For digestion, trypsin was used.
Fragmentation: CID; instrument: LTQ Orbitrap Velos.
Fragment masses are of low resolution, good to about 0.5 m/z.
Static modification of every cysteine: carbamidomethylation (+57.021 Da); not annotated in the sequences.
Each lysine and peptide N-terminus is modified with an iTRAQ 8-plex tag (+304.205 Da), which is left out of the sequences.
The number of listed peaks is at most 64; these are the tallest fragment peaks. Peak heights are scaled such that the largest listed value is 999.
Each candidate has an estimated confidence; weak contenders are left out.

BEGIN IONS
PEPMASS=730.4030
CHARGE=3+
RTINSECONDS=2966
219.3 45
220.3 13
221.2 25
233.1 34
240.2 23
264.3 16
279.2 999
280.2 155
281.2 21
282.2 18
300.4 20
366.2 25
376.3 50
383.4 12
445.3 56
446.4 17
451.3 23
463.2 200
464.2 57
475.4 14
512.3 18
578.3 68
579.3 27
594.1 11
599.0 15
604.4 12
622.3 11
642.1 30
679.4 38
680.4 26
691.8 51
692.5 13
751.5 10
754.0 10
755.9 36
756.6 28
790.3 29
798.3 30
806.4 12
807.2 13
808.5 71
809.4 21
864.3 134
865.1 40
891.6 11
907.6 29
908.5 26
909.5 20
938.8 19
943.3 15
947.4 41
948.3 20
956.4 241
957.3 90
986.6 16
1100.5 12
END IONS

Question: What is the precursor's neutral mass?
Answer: 2188.187 Da [(m/z − 1.00728) × 3].

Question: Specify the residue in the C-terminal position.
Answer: That is tyrosine (Y).

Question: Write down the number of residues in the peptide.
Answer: The peptide has 14 residues.

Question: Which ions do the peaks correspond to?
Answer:
  279.2 y2 +PY
  366.2 y3 +S
  463.2 y4 +P
  578.3 y5 +D
  679.4 y6 +T
  808.5 y7 +E
  376.3 b1 +A
  751.5 b4 +VEF
  642.1 b6^2 +KV
  755.9 b8^2 +VE
  864.3 b10^2 +TD
  956.4 b12^2 +PS
  464.2 y4+i
  579.3 y5+i
  809.4 y7+i

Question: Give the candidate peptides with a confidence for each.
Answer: AVEFKVVETDPSPY
How sure: 0.99

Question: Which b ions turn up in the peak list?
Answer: b1, b4, b6, b8, b10 and b12.